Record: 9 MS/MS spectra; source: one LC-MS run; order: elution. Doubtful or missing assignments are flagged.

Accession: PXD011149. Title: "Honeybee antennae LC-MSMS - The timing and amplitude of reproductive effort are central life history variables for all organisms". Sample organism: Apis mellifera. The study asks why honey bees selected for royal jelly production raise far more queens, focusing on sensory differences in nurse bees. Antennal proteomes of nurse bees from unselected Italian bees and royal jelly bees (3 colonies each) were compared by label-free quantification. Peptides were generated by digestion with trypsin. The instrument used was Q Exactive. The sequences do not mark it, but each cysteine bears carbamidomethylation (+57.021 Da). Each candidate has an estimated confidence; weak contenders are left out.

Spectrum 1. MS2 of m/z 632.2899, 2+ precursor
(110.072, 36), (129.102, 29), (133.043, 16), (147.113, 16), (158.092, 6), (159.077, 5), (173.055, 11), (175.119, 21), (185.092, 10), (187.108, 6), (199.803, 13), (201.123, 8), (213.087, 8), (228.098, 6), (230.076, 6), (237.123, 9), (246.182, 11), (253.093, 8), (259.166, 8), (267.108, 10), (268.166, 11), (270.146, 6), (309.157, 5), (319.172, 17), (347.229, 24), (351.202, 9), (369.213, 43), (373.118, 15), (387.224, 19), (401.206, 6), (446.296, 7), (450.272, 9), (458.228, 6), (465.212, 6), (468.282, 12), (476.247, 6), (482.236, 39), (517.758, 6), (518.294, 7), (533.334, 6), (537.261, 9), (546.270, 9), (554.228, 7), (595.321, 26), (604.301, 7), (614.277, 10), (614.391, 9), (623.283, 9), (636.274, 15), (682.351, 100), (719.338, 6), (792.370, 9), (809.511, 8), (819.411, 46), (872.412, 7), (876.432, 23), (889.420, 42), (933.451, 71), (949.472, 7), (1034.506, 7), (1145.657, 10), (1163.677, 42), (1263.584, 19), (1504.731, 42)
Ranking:
* GDGTGGHSIYGSR, very high
Modified residues: none
Monoisotopic mass: 1262.5640 Da
Mass error: +1.0 ppm
Order not shown by the fragments: G1-D2, G11-S12
Peak annotations: y1 (175.12), y3 (319.17), y4 (482.24), y5 (595.32), y6 (682.35), y7 (819.41), y8 (876.43), y9 (933.45), y10 (1034.51), y10^2 (517.76), y11^2 (546.27), b2 (173.06), b3 (230.08), y1-NH3 (158.09), y4-NH3 (465.21), y7-H2O^2 (401.21), y9-H2O^2 (458.23), y11-H2O^2 (537.26), parent-H2O^2 (623.28), int GT (159.08), int SI (201.12), immonium H (110.07)

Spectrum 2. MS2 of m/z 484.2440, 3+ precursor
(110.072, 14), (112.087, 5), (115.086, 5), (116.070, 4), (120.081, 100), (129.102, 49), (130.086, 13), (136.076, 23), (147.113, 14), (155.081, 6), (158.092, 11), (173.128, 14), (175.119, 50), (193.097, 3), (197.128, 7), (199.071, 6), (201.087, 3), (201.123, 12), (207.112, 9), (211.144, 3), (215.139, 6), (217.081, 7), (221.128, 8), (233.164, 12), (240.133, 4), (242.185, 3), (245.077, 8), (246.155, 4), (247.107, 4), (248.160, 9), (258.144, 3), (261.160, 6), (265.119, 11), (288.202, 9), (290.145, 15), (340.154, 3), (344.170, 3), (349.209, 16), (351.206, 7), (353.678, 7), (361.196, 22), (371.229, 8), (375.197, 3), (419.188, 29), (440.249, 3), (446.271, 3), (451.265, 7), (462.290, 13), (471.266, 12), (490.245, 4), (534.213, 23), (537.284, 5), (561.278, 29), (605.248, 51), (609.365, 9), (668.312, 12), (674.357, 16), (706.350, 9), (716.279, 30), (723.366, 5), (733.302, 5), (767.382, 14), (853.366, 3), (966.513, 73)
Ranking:
* IKELSFQADEDR, very high
Modified residues: none
Monoisotopic mass: 1449.7100 Da
Mass error: +0.1 ppm
Order not shown by the fragments: I1-K2, L4-F6
Peak annotations: y1 (175.12), y2 (290.15), y3 (419.19), y4 (534.21), y5 (605.25), y6 (733.30), b2 (242.19), b3 (371.23), y1-NH3 (158.09), y6-NH3 (716.28), immonium R-NH3 (112.09), immonium F (120.08)

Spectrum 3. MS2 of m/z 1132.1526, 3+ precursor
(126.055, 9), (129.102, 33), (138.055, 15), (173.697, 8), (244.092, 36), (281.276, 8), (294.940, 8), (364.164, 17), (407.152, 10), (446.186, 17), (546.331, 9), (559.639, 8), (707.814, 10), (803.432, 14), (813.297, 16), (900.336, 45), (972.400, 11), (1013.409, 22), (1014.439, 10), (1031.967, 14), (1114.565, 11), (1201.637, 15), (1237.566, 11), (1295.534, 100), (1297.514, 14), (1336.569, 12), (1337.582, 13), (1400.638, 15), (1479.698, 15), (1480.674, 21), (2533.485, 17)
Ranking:
* TTNEYNPVCGSDQIDYKNPGQLSCASMCGK, low
Peak annotations: y3 (364.16), y7 (813.30), y7^2 (407.15), y8 (900.34), y9 (1013.41), y12 (1295.53), y24^2 (1336.57), b4 (446.19), y1-H2O (129.10), int NE (244.09)

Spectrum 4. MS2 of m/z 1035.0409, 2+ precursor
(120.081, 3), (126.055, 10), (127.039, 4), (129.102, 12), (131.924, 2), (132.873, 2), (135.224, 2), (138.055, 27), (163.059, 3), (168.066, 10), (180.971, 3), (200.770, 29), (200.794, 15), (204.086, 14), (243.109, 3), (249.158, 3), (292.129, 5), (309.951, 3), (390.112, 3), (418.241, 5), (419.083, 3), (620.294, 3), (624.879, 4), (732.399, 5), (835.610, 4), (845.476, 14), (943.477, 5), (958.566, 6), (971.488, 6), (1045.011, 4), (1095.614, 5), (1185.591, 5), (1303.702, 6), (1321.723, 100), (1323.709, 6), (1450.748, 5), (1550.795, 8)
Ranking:
* IYQNTQPEHIITNVVSGR, high
Modified residues: none
Monoisotopic mass: 2068.0702 Da
Mass error: -1.4 ppm
Order not shown by the fragments: I1-T5, P7-E8, T12-V14, V15-R18
Peak annotations: y4 (418.24), y7 (732.40), y8 (845.48), y9 (958.57), y10 (1095.61), y12 (1321.72), b5 (620.29), y12-H2O (1303.70), a2 (249.16), int QN (243.11), int YQ (292.13)

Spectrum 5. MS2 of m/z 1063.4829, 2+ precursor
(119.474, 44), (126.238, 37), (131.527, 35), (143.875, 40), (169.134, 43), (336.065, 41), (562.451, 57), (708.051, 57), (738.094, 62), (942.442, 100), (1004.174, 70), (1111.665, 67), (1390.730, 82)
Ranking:
* MEVGIEDCLHIEFEYNK, low
Peak annotations: y7 (942.44)

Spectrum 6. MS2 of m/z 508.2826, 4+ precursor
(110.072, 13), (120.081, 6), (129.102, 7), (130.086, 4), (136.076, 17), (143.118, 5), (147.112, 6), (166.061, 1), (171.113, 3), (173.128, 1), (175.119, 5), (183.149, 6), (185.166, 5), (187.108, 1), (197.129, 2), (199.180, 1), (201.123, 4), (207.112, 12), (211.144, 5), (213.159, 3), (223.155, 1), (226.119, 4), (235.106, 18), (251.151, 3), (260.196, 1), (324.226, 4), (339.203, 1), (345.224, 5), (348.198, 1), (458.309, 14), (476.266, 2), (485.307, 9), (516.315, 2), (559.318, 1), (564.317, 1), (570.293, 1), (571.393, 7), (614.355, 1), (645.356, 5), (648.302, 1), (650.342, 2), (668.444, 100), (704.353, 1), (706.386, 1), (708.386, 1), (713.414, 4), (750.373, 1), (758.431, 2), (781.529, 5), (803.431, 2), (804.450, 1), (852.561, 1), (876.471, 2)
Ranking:
* VATPHLIGVEHYVEPQIK, high
Modified residues: none
Monoisotopic mass: 2029.0997 Da
Mass error: +0.8 ppm
Order not shown by the fragments: V1-A2, T3-L6, I7-H11, P15-Q16
Peak annotations: y1 (147.11), y2 (260.20), y4 (485.31), y5 (614.36), y6 (713.41), y7 (876.47), y12^2 (706.39), b2 (171.11), y1-H2O (129.10), y1-NH3 (130.09), b12-H2O^2 (650.34), a2 (143.12), int PQI (339.20), immonium H (110.07), immonium Y (136.08)

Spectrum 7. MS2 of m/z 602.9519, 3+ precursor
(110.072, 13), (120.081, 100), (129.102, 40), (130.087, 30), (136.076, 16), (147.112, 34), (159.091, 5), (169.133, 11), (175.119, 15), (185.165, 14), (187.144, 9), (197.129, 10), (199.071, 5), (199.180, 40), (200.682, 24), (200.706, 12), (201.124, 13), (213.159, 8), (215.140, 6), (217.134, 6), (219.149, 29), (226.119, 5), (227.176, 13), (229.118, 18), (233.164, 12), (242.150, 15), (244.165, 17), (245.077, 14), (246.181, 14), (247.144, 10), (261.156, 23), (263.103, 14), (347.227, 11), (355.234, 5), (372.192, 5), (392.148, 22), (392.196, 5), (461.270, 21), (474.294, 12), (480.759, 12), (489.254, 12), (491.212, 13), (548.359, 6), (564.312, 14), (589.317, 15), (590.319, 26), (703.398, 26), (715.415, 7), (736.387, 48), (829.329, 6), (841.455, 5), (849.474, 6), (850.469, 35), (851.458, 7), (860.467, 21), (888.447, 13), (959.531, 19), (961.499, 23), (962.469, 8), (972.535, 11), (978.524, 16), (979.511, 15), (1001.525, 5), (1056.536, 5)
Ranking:
* IDANGNEDEIFDEVVK, very high
Modified residues: none
Monoisotopic mass: 1805.8319 Da
Mass error: +1.1 ppm
Order not shown by the fragments: I1-D2, A3-D8, E13-V14
Peak annotations: y1 (147.11), y2 (246.18), y4 (474.29), y5 (589.32), y6 (736.39), y7 (849.47), y8 (978.52), b2 (229.12), b8 (829.33), y1-H2O (129.10), y1-NH3 (130.09), y8-NH3 (961.50), y8-H2O^2 (480.76), a2 (201.12), int FDE (392.15), int FDEV (491.21), immonium F (120.08)

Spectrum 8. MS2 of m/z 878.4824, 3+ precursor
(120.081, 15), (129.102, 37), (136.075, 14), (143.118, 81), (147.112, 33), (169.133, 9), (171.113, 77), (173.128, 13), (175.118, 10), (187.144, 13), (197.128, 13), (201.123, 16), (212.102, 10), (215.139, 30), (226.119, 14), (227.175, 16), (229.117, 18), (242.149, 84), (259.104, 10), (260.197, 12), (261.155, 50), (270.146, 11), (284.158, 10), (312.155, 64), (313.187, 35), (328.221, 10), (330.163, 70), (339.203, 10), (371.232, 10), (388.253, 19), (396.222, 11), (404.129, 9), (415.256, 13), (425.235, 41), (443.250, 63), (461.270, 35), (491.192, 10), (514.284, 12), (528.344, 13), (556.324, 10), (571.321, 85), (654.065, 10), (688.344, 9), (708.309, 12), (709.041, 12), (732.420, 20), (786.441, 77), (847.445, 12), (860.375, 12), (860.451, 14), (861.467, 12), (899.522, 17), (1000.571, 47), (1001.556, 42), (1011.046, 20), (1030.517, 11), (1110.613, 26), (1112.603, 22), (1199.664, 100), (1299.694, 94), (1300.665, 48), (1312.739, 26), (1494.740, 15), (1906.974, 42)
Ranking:
* AVAASTILAQTIGHPQNIDSALSINK, high
Modified residues: none
Monoisotopic mass: 2632.4184 Da
Mass error: +2.6 ppm
Order not shown by the fragments: A1-V2, S5-L8, A9-H14, P15-I18, S20-L22, S23-I24
Peak annotations: y1 (147.11), y2 (261.16), y4 (461.27), y7 (732.42), y8 (847.45), y12 (1299.69), y18 (1906.97), b2 (171.11), b3 (242.15), b4 (313.19), y1-H2O (129.10), a2 (143.12), int TIL (328.22), int STIL (415.26)

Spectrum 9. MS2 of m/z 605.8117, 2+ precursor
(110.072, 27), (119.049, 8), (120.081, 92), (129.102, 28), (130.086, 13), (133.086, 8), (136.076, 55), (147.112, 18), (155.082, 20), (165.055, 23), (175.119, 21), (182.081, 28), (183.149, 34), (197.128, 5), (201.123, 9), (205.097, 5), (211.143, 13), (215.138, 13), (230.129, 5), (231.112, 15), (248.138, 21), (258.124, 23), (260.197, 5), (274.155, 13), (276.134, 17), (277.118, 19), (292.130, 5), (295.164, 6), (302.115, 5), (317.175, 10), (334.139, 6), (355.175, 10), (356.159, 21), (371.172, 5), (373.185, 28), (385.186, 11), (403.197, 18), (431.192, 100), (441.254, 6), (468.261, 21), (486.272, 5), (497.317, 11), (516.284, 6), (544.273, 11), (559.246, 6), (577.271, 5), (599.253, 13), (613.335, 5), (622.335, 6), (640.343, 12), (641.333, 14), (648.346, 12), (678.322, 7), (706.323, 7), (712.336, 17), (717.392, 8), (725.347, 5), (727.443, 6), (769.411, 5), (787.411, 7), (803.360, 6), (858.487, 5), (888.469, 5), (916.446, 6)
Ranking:
* QFPIPGFEIY, very high
Modified residues: none
Monoisotopic mass: 1209.6070 Da
Mass error: +1.5 ppm
Order not shown by the fragments: Q1-F2, P5-G6
Peak annotations: y1 (182.08), y2 (295.16), y6 (725.35), b2 (276.13), b3 (373.19), b4 (486.27), b6 (640.34), b7 (787.41), b8 (916.45), b2-H2O (258.12), b3-H2O (355.18), b3-NH3 (356.16), b4-H2O (468.26), b6-H2O (622.34), a2 (248.14), int GFE (334.14), int PGFE (431.19), int PGFEI (544.27), immonium F (120.08), immonium Y (136.08)